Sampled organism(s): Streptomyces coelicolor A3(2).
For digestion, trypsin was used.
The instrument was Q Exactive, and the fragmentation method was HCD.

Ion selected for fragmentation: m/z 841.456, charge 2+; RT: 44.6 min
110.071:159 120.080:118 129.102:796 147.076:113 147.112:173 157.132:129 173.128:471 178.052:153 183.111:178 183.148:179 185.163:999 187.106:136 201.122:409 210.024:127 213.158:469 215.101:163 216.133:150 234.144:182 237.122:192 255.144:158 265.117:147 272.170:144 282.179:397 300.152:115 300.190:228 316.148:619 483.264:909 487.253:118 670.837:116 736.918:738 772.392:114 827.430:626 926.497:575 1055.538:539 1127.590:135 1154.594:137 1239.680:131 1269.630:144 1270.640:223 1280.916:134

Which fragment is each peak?
272.170 -> y2 +PR; 483.264 -> y4 +PN; 827.430 -> y7 +SKE; 926.497 -> y8 +V; 1055.538 -> y9 +E; 1269.630 -> y11 +DV; 213.158 -> b2 +VI; 300.190 -> b3 +S; 255.144 -> y2-17; 282.179 -> b3-18; 185.163 -> a2; 173.128 -> IS-28 internal; 183.111 -> IS-18 internal; 187.106 -> VS internal; 201.122 -> IS internal; 215.101 -> DV internal; 216.133 -> SK internal; 316.148 -> SLD internal; 1270.640 -> y11 M+1

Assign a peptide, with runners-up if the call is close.
VISLDVEVSKEPNPR, 0.99

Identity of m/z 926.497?
Ion y8 is the peak at m/z 926.497: the last 8 residues (VSKEPNPR), charge 1+.